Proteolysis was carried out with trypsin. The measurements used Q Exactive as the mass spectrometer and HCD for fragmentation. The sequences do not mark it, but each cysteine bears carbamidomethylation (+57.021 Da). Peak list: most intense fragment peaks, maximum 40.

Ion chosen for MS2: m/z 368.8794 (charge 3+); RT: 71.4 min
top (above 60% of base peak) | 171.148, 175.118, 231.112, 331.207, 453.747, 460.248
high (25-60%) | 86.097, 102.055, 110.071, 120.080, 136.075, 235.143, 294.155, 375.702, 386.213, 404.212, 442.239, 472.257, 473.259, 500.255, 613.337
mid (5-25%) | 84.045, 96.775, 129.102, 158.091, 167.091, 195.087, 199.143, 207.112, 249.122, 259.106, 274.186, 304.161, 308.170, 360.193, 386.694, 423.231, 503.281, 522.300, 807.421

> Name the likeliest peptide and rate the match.
VVVGHINPNR
How sure: almost certain, 99%
Competing matches: n/a

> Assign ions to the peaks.
86.097 is Imm-L/I, 110.071 is Imm-H, 158.091 is y1-NH3, 167.091 is int(GH-CO), 171.148 is a2, 175.118 is y1, 195.087 is int(GH), 199.143 is b2, 294.155 is int(VGH), 308.170 is int(GHI), 375.702 is y6(2+), 386.213 is y3, 404.212 is y7(2+), 453.747 is y8(2+), 500.255 is y4, 503.281 is y9(2+), 613.337 is y5, 807.421 is y7